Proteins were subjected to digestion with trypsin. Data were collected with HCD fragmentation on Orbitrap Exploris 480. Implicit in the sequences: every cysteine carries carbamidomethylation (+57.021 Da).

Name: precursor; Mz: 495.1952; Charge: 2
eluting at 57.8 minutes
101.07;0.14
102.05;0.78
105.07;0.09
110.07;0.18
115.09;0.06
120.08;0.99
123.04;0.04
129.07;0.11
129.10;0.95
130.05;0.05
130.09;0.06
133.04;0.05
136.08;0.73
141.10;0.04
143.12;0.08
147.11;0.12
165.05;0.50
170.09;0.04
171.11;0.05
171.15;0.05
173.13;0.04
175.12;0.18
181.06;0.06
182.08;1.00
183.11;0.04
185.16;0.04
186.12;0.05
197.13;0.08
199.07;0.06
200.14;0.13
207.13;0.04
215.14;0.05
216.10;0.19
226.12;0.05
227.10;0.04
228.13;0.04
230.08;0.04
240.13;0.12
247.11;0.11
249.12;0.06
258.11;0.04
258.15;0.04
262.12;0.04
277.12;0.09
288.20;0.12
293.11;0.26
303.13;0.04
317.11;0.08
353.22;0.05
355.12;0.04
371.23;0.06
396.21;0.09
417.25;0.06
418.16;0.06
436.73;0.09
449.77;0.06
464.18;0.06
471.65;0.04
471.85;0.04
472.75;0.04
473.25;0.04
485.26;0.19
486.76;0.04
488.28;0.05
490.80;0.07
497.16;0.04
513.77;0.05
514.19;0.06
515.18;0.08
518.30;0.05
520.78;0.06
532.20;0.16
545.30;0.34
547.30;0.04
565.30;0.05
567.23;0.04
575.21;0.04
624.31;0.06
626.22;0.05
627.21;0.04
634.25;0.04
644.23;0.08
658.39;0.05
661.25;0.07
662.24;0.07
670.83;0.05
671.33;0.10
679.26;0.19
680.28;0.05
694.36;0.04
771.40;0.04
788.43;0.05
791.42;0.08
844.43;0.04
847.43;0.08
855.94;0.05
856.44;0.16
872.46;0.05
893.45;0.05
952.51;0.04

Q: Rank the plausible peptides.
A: SQSDNFEY
ID confidence: 99%

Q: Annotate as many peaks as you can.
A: 101.07 imm(Q) | 102.05 imm(E) | 120.08 imm(F) | 136.08 imm(Y) | 182.08 y1 | 199.07 b2-NH3 | 216.10 b2 | 293.11 y2-H2O | 303.13 b3 | 317.11 internal-SDN | 418.16 b4 | 464.18 internal-SDNF | 514.19 b5-H2O | 515.18 b5-NH3 | 532.20 b5 | 661.25 b6-H2O | 662.24 b6-NH3 | 679.26 b6

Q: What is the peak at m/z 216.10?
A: The peak at m/z 216.10 comes from b2, that is, the first 2 residues (SQ), charge 1+.

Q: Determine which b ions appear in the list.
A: b2, b3, b4, b5 and b6.